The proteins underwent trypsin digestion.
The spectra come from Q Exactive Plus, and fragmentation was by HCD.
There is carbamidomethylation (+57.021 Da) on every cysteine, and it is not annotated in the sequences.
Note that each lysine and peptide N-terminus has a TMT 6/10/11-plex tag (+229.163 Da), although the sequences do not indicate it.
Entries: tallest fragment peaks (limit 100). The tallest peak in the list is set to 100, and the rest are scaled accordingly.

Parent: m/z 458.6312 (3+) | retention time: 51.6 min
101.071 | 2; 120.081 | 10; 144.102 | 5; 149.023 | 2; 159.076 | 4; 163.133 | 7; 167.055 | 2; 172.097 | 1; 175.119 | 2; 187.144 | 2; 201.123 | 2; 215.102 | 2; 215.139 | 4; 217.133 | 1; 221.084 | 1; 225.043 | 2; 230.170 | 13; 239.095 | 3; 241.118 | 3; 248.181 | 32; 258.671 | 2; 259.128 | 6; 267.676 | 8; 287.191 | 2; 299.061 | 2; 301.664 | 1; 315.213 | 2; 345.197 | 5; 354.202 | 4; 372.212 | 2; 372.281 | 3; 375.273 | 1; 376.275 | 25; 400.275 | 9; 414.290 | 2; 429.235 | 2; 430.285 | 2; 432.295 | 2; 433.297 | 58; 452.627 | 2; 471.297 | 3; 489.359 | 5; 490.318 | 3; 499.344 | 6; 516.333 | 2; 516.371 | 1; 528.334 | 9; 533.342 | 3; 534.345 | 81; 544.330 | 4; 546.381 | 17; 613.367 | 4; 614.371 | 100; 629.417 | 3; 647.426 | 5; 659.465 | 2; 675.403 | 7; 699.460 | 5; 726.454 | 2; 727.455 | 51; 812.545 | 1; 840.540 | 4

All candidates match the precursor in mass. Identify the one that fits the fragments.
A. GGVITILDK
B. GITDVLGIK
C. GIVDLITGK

Choose C, GIVDLITGK. In terms of matched b and y ions, the counts are 2 for A, 6 for B and 11 for C.

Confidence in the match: very high, 99%
Peak assignments: 614.371 b(4), 534.345 y(3), 433.297 y(2), 727.455 b(5), 376.275 y(1), 230.170 cleaved tag, 400.275 b(2), 267.676 y(3)²⁺, 499.344 b(3), 647.426 y(4), 699.460 a(5), 840.540 b(6), 215.139 int. IT, 159.076 int. TG, 372.281 a(2), 629.417 y(4)-H2O, 315.213 y(4)-H2O²⁺, 215.102 int. VD, 258.671 y(3)-H2O²⁺, 516.333 y(3)-H2O, 287.191 b(1), 187.144 int. IT-CO, 452.627 precursor-H2O³⁺, 812.545 a(6)